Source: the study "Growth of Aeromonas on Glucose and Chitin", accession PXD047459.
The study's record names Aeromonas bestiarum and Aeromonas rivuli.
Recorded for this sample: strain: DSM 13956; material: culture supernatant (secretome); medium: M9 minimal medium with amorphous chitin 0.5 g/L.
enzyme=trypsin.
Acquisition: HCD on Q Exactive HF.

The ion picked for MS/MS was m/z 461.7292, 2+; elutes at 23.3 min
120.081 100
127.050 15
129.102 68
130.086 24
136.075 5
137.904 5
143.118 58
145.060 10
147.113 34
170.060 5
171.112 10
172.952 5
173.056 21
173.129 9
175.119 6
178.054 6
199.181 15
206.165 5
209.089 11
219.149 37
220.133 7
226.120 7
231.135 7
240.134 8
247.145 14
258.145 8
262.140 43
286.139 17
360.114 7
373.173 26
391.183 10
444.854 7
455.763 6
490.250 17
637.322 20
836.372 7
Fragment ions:
120.081	immonium F
129.102	y(1)-H2O+
130.086	y(1)-NH3+
143.118	internal GL-CO
145.060	a(2)+
147.113	y(1)+
171.112	internal GL
173.056	b(2)+
219.149	internal FV-CO
247.145	internal FV
258.145	a(3)+
262.140	y(2)+
286.139	b(3)+
373.173	y(3)-H2O+
391.183	y(3)+
490.250	y(4)+
637.322	y(5)+
Leading candidate: DGLFVEDK
Estimated probability: 99%
Modified residues: none
Formula: C41H63N9O15
Calculated monoisotopic mass: 921.4444 Da
Precursor mass error: -0.6 ppm
Matched intensity: 78%
Bonds covered: 6 of 7
Residues the ladder does not order: D1-G2